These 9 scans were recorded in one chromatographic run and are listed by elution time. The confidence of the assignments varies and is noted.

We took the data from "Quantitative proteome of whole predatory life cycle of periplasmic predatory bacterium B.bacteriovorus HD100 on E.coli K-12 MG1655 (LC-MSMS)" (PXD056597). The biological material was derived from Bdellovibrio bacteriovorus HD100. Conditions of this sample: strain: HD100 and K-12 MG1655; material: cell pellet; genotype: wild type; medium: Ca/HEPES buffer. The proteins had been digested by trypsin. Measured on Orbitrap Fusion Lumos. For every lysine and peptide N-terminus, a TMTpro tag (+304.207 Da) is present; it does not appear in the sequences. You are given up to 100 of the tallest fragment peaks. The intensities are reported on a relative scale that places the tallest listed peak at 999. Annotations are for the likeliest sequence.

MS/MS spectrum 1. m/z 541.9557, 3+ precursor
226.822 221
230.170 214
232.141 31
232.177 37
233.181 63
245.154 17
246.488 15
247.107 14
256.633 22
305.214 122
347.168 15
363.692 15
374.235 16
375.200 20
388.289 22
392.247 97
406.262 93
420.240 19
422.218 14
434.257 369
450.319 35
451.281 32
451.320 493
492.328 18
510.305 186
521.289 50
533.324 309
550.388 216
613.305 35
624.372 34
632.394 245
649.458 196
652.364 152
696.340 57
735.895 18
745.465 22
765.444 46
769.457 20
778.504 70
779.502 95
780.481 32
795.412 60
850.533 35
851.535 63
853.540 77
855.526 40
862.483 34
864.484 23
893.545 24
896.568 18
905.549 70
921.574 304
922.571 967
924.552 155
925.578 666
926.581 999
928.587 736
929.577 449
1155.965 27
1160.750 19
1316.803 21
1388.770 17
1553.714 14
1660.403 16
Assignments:
ion	m/z
y3	375.200
y4++	256.633
y5	613.305
b1	392.247
b3	652.364
b4	765.444
y6-CH4SO	696.340
y7-CH4SO	795.412
a3	624.372
tag ion	305.214
What it could be:
1. SPYIVM(+15.99)THAER (confidence 90%)
Mods: oxidation on M6
Error: +2.6 ppm
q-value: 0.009
Species: Bdellovibrio bacteriovorus
Observed mass: 1622.845 Da
Stretches of unproven order: P2-Y3, V5-M6, A9-R11

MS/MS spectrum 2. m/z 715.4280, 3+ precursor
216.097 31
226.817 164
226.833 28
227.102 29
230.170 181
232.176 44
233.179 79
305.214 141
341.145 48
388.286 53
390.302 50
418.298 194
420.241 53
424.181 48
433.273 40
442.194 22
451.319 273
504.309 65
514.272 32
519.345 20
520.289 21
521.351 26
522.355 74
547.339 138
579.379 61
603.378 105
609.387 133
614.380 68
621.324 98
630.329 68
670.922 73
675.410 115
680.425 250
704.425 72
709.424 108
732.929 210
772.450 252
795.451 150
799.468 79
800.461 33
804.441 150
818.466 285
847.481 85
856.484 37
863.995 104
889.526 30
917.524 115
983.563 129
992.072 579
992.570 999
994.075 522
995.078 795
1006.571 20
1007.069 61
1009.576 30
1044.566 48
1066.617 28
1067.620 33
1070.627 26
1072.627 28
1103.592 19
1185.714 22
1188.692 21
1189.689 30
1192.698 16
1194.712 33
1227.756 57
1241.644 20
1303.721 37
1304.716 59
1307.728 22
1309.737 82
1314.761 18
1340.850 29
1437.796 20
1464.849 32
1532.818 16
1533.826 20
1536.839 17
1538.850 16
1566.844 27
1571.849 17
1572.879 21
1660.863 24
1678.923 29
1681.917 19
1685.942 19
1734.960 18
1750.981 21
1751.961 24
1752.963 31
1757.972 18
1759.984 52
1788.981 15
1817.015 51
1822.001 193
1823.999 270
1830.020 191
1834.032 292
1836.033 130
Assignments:
ion	m/z
y1	451.319
y2	579.379
y3	680.425
y4	795.451
y5	1227.756
y5++	614.380
y6++	670.922
y8++	799.468
y9++	863.995
b1	418.298
b2	547.339
b4	804.441
b5	917.524
b7	1464.849
b7++	732.929
b9++	847.481
a1	390.302
a2	519.345
a5	889.526
prec-H2O+++	709.424
tag ion	305.214
What it could be:
1. LEQEIKDTQK (confidence 99%)
Mods: only the fixed ones
Error: -2.3 ppm
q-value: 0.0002
Species: Bdellovibrio bacteriovorus
Observed mass: 2143.262 Da
Stretches of unproven order: Q3-E4
Looks chimeric with: QAVTNPENTIYSAK, charge 3, m/z 715.40; its peaks: b2 504.309, y2 522.355, b3 603.378, y3 609.387, b4 704.425, y4 772.450, b5 818.466, b7 1044.566

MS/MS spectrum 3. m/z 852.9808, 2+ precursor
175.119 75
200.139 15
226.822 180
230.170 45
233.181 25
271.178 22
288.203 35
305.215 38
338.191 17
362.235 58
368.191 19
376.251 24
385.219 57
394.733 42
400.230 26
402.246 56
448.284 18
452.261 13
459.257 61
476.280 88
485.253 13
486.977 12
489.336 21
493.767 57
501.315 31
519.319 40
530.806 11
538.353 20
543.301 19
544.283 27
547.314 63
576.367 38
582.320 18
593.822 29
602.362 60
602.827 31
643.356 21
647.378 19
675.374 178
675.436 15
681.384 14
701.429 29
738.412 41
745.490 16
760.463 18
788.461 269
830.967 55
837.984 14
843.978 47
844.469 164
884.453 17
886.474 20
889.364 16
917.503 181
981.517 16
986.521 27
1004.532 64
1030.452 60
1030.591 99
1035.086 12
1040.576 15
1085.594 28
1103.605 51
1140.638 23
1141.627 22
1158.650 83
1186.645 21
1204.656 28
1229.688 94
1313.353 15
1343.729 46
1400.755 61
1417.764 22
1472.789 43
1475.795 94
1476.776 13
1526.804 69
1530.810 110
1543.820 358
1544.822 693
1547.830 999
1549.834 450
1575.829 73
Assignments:
ion	m/z
y1	175.119
y2	288.203
y3	402.246
y4	501.315
y5	602.362
y6	701.429
y7++	394.733
y8++	459.257
y9	1030.591
y10	1158.650
y11	1229.688
y12	1343.729
b1	362.235
b2	476.280
b3	547.314
b4	675.374
b5	788.461
b6	917.503
b7	1004.532
b8	1103.605
b9	1204.656
b11	1417.764
y2-NH3	271.178
y3-NH3	385.219
y10-H2O	1140.638
y10-NH3	1141.627
b7-H2O	986.521
b8-H2O	1085.594
b9-H2O	1186.645
a2	448.284
a3	519.319
a4	647.378
a5	760.463
prec-H2O++	843.978
prec-NH3++	844.469
tag ion	305.215
What it could be:
1. GNAQLESVTVNLR (confidence 99%)
Mods: only the fixed ones
Error: -1.2 ppm
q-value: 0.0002
Species: Bdellovibrio bacteriovorus
Observed mass: 1703.947 Da
Stretches of unproven order: none

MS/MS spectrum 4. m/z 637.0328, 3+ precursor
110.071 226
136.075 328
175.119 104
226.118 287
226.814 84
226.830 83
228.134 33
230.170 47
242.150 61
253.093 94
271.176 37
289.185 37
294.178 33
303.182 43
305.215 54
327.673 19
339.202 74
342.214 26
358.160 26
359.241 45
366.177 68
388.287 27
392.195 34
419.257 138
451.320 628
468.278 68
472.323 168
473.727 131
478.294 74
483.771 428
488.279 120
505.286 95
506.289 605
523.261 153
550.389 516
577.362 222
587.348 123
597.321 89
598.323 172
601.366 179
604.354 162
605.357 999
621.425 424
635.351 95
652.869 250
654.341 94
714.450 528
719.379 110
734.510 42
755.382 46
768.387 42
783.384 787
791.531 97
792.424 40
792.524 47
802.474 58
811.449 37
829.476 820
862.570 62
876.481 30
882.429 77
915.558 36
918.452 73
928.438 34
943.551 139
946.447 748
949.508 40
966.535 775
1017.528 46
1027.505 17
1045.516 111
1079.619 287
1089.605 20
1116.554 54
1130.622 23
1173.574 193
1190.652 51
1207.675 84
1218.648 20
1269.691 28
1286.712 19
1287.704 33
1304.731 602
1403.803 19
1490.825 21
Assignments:
ion	m/z
y1	175.119
y3	359.241
y4	472.323
y5	601.366
y6	714.450
y7	829.476
y8	966.535
y8++	483.771
y9	1079.619
y10	1207.675
y11	1304.731
y11++	652.869
y12	1403.803
y13	1490.825
b1	419.257
b2	506.289
b3	605.357
b6	943.551
b8++	598.323
b10++	719.379
b12++	811.449
y2-NH3	271.176
y3-NH3	342.214
y8-NH3	949.508
y10-NH3	1190.652
y11-H2O	1286.712
y11-NH3	1287.704
b2-H2O	488.279
b3-H2O	587.348
a2	478.294
a3	577.362
a6	915.558
int(PQ)	226.118
int(QI)	242.150
int(HD)	253.093
int(PQI)	339.202
int(DIE)	358.160
int(IHD)	366.177
imm. H	110.071
tag ion	305.215
What it could be:
1. NSVPQIHDIELAIR (confidence 80%)
2. NSVPQLHDIEIAIR (confidence 15%)
Observed mass: 1908.077 Da

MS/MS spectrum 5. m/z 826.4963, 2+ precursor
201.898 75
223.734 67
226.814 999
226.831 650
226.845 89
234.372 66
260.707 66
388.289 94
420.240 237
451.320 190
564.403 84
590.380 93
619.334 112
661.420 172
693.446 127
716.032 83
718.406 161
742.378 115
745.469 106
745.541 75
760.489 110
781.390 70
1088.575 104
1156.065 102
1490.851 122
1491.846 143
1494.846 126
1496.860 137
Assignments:
ion	m/z
y1	451.320
y2	564.403
y3	693.446
b1	420.240
b4	619.334
b5	718.406
What it could be:
1. DGAAVLQELK (confidence 99%)
Mods: only the fixed ones
Error: -1.3 ppm
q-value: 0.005
Species: Bdellovibrio bacteriovorus
Observed mass: 1650.978 Da
Stretches of unproven order: G2-A4, L6-Q7

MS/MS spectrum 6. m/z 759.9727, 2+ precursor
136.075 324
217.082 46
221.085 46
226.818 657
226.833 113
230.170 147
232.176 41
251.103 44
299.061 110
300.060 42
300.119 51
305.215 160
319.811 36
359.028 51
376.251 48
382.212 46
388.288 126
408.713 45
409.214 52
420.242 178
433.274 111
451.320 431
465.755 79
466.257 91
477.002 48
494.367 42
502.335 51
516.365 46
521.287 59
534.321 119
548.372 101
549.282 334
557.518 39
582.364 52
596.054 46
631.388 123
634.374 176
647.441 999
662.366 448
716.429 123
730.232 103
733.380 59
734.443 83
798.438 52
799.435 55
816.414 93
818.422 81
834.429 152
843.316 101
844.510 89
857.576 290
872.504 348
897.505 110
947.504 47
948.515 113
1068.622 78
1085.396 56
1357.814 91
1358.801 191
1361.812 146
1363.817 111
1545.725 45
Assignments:
ion	m/z
y1	451.320
y3	647.441
y5	857.576
b1	420.242
b2	549.282
b3	662.366
b5	872.504
b7	1068.622
a2	521.287
a3	634.374
a5	844.510
tag ion	305.215
What it could be:
1. DELPIPVK (confidence 80%)
2. something else (confidence 20%)
Observed mass: 1517.931 Da

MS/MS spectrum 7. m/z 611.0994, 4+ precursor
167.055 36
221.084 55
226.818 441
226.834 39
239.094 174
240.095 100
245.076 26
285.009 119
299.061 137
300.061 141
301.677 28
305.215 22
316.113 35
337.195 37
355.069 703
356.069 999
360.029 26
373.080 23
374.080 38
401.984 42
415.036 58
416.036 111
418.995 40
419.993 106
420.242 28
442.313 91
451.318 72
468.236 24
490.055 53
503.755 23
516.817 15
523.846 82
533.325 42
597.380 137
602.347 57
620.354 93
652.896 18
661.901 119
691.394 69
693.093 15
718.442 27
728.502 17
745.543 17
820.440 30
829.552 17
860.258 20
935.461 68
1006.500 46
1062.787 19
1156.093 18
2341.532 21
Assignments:
ion	m/z
y1	451.318
y2++	442.313
y3++	523.846
y4++	597.380
y5++	661.901
y6++	718.442
b1	420.242
b2	533.325
b3	620.354
b4	691.394
b5	820.440
b6	935.461
b7	1006.500
y5-H2O++	652.896
b3-H2O	602.347
int(AED)	316.113
tag ion	305.215
What it could be:
1. DISAEDALEFYKK (confidence 99%)
Mods: only the fixed ones
Error: +0.6 ppm
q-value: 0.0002
Species: Bdellovibrio bacteriovorus
Observed mass: 2440.368 Da
Stretches of unproven order: none

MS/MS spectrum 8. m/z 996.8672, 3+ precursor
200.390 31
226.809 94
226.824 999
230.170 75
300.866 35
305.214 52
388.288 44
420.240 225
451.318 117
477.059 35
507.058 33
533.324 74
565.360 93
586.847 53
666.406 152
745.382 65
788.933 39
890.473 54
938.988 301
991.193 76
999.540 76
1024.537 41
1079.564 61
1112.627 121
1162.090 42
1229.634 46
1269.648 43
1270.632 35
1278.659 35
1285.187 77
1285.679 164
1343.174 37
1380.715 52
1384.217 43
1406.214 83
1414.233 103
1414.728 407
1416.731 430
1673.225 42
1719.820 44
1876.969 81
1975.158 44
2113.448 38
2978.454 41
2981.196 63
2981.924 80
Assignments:
ion	m/z
y1	451.318
y2	565.360
y3	666.406
y6	999.540
y7	1112.627
y21++	1285.187
b1	420.240
b2	533.324
b8++	586.847
b15	1876.969
b15++	938.988
b19++	1162.090
b21++	1269.648
prec-NH3+++	991.193
tag ion	305.214
y21++ isotope	1285.679
What it could be:
1. DIGIEAIRPNGYTGDIGFETNK (confidence 90%)
Mods: only the fixed ones
Error: -1.7 ppm
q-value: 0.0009
Species: Bdellovibrio bacteriovorus
Observed mass: 2987.580 Da
Stretches of unproven order: G3-R8, P9-D15, G17-E19

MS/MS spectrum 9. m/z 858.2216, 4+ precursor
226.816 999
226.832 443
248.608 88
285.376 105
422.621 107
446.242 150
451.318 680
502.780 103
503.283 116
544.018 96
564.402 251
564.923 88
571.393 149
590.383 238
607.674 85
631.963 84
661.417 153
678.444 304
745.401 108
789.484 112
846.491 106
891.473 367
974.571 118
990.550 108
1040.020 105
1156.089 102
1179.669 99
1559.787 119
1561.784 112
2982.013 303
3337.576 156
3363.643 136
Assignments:
ion	m/z
y1	451.318
y2	564.402
y3	678.444
b3	590.383
b4	661.417
b6	891.473
b14++	990.550
y4-NH3	789.484
What it could be:
1. ATLADDIDSLGGNKELAEMAQNIK (confidence 90%)
Mods: only the fixed ones
Error: -2.0 ppm
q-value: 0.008
Species: Bdellovibrio bacteriovorus
Observed mass: 3428.857 Da
Stretches of unproven order: A1-L3, I7-K14, E15-Q21